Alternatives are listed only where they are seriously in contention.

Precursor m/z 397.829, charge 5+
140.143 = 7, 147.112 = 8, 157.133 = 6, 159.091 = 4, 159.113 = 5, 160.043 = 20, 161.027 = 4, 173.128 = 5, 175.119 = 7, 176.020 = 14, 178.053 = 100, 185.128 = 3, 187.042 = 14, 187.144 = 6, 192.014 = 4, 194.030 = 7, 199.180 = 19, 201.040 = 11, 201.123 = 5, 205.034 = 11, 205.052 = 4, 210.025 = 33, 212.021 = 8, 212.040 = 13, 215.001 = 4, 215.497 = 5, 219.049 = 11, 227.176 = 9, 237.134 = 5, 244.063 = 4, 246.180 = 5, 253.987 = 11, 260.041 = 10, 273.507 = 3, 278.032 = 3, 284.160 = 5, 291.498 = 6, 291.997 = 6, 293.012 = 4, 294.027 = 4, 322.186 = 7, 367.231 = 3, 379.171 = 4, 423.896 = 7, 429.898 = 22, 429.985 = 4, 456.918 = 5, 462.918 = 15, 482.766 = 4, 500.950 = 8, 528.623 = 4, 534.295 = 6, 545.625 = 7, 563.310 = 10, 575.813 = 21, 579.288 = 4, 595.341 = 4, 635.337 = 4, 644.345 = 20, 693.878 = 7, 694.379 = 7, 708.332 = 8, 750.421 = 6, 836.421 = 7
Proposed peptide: LLASTLVHSVKKEQEFR
Posterior probability: 99%
Other candidates: none close
Modifications: none
Molecular formula: C89H149N25O26
Matched intensity: 31%
Bonds covered: 13 of 16
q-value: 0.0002
Neutral mass: 1984.109 Da
Stretches of unproven order: S9-V10, Q14-E15
Marked peaks: 175.119 [y1], 322.186 [y2], 579.288 [y4], 708.332 [y5], 836.421 [y6], 482.766 [y7^2], 575.813 [y9^2], 644.345 [y10^2], 429.898 [y10^3], 693.878 [y11^2], 462.918 [y11^3], 750.421 [y12^2], 534.295 [y13^3], 563.310 [y14^3], 227.176 [b2], 635.337 [y10-H2O^2], 367.231 [b4-H2O], 199.180 [a2], 694.379 [y11^2+i]

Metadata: The study covers Homo sapiens and Mus musculus. Cleavage enzyme: trypsin. Source instrument: Q Exactive.